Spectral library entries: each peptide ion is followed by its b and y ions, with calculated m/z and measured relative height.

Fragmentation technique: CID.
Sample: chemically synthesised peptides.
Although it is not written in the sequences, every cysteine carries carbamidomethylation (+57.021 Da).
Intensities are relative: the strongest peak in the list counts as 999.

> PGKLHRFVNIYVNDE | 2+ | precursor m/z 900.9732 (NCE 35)
* 377.1303|60 <y3+>
* 396.2605|30 <b4+>
* 476.1987|30 <y4+>
* 525.3038|30 <b9++>
* 533.3195|30 <b5+>
* 581.8458|100 <b10++>
* 639.2620|140 <y5+>
* 663.3775|290 <b11++>
* 689.4205|60 <b6+>
* 703.3466|20 <y11++>
* 712.9117|519 <b12++>
* 752.3461|30 <y6+>
* 769.9332|180 <b13++>
* 823.9361|30 <y13++>
* 827.4467|999 <b14++>
* 836.4890|100 <b7+>
* 852.4468|30 <y14++>
* 866.3890|30 <y7+>
* 935.5574|190 <b8+>
* 1049.6003|90 <b9+>
* 1162.6843|430 <b10+>
* 1268.6270|50 <y10+>
* 1325.7477|130 <b11+>
* 1405.6859|60 <y11+>
* 1424.8162|70 <b12+>
* 1518.7699|30 <y12+>

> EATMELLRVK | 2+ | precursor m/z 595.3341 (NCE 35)
* 246.1812|176 <y2+>
* 302.1347|118 <b3+>
* 402.2823|588 <y3+>
* 444.7704|176 <y7++>
* 472.7471|118 <b8++>
* 495.2943|999 <y8++>
* 515.3664|588 <y4+>
* 522.2813|59 <b9++>
* 530.8128|646 <y9++>
* 562.2177|118 <b5+>
* 628.4504|764 <y5+>
* 675.3018|59 <b6+>
* 757.4930|823 <y6+>
* 888.5335|411 <y7+>
* 944.4870|353 <b8+>
* 989.5812|235 <y8+>
* 1043.5554|411 <b9+>

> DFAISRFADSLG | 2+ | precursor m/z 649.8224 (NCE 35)
* 263.1026|71 <b2+>
* 276.1554|54 <y3+>
* 334.1397|232 <b3+>
* 391.1823|125 <y4+>
* 419.2163|36 <b7++>
* 447.2238|125 <b4+>
* 454.7349|18 <b8++>
* 462.2195|54 <y5+>
* 483.2562|36 <y9++>
* 512.2484|71 <b9++>
* 518.7747|71 <y10++>
* 534.2559|89 <b5+>
* 555.7643|375 <b10++>
* 592.3090|125 <y11++>
* 609.2878|125 <y6+>
* 612.3064|999 <b11++>
* 690.3569|196 <b6+>
* 765.3890|71 <y7+>
* 837.4254|89 <b7+>
* 852.4210|357 <y8+>
* 908.4625|482 <b8+>
* 965.5051|125 <y9+>
* 1023.4894|232 <b9+>
* 1036.5422|89 <y10+>
* 1110.5215|375 <b10+>

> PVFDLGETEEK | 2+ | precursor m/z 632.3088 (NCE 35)
* 197.1284|100 <b2+>
* 276.1554|50 <y2+>
* 344.1969|60 <b3+>
* 405.1980|10 <y3+>
* 459.2238|220 <b4+>
* 506.2457|100 <y4+>
* 534.2482|20 <y9++>
* 572.3079|140 <b5+>
* 583.7824|20 <y10++>
* 692.3098|460 <y6+>
* 758.3719|60 <b7+>
* 805.3938|260 <y7+>
* 859.4196|20 <b8+>
* 920.4207|240 <y8+>
* 988.4622|50 <b9+>
* 1067.4891|999 <y9+>
* 1117.5048|40 <b10+>
* 1166.5576|60 <y10+>

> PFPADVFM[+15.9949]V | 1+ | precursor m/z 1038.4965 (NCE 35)
* 412.1901|70 <y3+>
* 413.2183|80 <b4+>
* 528.2453|170 <b5+>
* 626.2854|30 <y5+>
* 627.3137|230 <b6+>
* 774.3821|240 <b7+>
* 794.3753|999 <y7+>
* 921.4175|220 <b8+>
* 941.4437|50 <y8+>

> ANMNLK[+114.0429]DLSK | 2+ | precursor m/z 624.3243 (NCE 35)
* 186.0873|100 <b2+>
* 234.1448|210 <y2+>
* 317.1278|80 <b3+>
* 347.2289|250 <y3+>
* 393.7000|60 <b6++>
* 409.2425|20 <y6++>
* 431.1707|90 <b4+>
* 451.2134|30 <b7++>
* 462.2558|719 <y4+>
* 466.2640|80 <y7++>
* 531.7842|989 <y8++>
* 544.2548|350 <b5+>
* 551.2715|30 <b9++>
* 588.8057|220 <y9++>
* 704.3937|999 <y5+>
* 786.3927|300 <b6+>
* 817.4778|460 <y6+>
* 901.4196|190 <b7+>
* 931.5207|729 <y7+>
* 1014.5037|250 <b8+>
* 1062.5612|350 <y8+>
* 1101.5358|170 <b9+>

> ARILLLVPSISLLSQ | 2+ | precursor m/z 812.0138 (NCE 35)
* 234.1084|10 <y2+>
* 347.1925|20 <y3+>
* 454.3136|20 <b4+>
* 547.3086|50 <y5+>
* 567.3977|40 <b5+>
* 582.3792|20 <b11++>
* 638.9212|50 <b12++>
* 660.3926|10 <y6+>
* 680.4818|220 <b6+>
* 695.4633|90 <b13++>
* 738.9792|80 <b14++>
* 779.5502|999 <b7+>
* 844.4775|849 <y8+>
* 876.6029|10 <b8+>
* 943.5459|160 <y9+>
* 963.6349|10 <b9+>
* 1056.6299|30 <y10+>
* 1076.7190|140 <b10+>
* 1163.7511|30 <b11+>
* 1169.7140|20 <y11+>
* 1276.8351|80 <b12+>
* 1389.9192|150 <b13+>
* 1476.9512|50 <b14+>

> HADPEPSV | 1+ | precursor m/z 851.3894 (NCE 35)
* 302.1711|949 <y3+>
* 324.1302|420 <b3+>
* 421.1830|30 <b4+>
* 431.2137|50 <y4+>
* 528.2664|769 <y5+>
* 550.2256|999 <b5+>
* 643.2933|659 <y6+>
* 647.2784|130 <b6+>
* 714.3304|60 <y7+>
* 734.3104|380 <b7+>